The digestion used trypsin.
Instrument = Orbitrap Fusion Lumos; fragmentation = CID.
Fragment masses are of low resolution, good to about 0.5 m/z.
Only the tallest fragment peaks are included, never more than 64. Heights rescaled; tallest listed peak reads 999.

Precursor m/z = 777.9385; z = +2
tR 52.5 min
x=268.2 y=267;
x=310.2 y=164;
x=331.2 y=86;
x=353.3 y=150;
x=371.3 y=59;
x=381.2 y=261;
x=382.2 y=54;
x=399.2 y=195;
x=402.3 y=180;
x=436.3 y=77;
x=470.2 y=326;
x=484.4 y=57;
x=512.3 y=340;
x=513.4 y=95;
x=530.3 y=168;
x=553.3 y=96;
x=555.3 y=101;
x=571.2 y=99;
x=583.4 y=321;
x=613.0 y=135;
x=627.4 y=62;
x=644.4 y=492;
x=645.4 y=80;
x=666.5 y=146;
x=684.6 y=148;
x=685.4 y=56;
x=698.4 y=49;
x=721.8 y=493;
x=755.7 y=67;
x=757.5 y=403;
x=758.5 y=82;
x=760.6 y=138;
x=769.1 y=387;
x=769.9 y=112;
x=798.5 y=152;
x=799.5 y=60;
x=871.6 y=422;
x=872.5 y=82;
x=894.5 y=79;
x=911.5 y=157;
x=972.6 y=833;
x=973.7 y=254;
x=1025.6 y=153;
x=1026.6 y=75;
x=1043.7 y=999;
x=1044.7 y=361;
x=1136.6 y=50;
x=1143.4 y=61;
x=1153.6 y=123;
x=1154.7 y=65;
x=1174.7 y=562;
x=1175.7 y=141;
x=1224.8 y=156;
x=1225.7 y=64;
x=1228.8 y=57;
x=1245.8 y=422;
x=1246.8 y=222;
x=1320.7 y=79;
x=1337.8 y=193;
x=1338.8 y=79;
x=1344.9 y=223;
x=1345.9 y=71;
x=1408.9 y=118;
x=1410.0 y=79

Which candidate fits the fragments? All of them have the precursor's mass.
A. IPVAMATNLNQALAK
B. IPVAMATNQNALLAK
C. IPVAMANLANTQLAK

A: IPVAMATNLNQALAK. The b and y ions that match come to 25 for A, 19 for B and 14 for C.

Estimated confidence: high, 99%
Peaks accounted for: 310.2: b3; 331.2: y3; 353.3: a4; 381.2: b4; 382.2: b4 isotope; 402.3: y4; 436.3: y8++; 484.4: a5; 512.3: b5; 513.4: b5 isotope; 530.3: y5; 555.3: a6; 583.4: b6; 627.4: y6-NH3; 644.4: y6; 645.4: y6 isotope; 666.5: b7-H2O; 684.6: b7; 685.4: b7 isotope; 721.8: y14++; 757.5: y7; 758.5: y7 isotope; 769.1: precursor-H2O++; 769.9: precursor-NH3++; 798.5: b8; 799.5: b8 isotope; 871.6: y8; 872.5: y8 isotope; 894.5: b9-NH3; 911.5: b9; 972.6: y9; 973.7: y9 isotope; 1025.6: b10; 1043.7: y10; 1044.7: y10 isotope; 1136.6: b11-NH3; 1153.6: b11; 1154.7: b11 isotope; 1174.7: y11; 1175.7: y11 isotope; 1224.8: b12; 1225.7: b12 isotope; 1228.8: y12-NH3; 1245.8: y12; 1246.8: y12 isotope; 1320.7: b13-NH3; 1337.8: b13; 1338.8: b13 isotope; 1344.9: y13; 1345.9: y13 isotope; 1408.9: b14; 1410.0: b14 isotope